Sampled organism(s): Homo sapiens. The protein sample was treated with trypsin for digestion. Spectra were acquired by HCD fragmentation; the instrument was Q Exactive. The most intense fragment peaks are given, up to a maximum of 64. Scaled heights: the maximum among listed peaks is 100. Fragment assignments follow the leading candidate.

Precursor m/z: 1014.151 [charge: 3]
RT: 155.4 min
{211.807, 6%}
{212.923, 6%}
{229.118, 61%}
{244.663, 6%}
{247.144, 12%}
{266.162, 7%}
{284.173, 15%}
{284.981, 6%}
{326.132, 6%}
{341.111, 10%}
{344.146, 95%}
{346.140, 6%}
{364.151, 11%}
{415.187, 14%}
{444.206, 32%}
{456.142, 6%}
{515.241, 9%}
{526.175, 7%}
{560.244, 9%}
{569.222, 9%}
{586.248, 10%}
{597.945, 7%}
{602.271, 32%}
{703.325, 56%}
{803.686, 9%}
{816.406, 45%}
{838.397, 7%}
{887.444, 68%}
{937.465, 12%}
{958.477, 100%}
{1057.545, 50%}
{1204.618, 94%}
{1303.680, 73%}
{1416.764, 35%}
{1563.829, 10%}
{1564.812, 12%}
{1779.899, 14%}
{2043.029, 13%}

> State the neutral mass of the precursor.
3039.431 Da, obtained as 3 × (m/z − 1.00728).

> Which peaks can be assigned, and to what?
* 284.173 = y2 +HK
* 444.206 = y3 +C[Carbamidomethyl]
* 515.241 = y4 +A
* 602.271 = y5 +S
* 703.325 = y6 +T
* 816.406 = y7 +I
* 887.444 = y8 +A
* 958.477 = y9 +A
* 1057.545 = y10 +V
* 1204.618 = y11 +F
* 1303.680 = y12 +V
* 1416.764 = y13 +I
* 1563.829 = y14 +F
* 1779.899 = y16 +SE
* 229.118 = b2 +DL
* 344.146 = b3 +D
* 415.187 = b4 +A
* 586.248 = b6 +NG
* 266.162 = y2-18
* 326.132 = b3-18
* 569.222 = b6-17
* 247.144 = VF internal
* 346.140 = FSE-18 internal
* 364.151 = FSE internal

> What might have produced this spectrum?
#1 DLDANGDAQVDFSEFIVFVAAITSAC[Carbamidomethyl]HK (prob. 99%)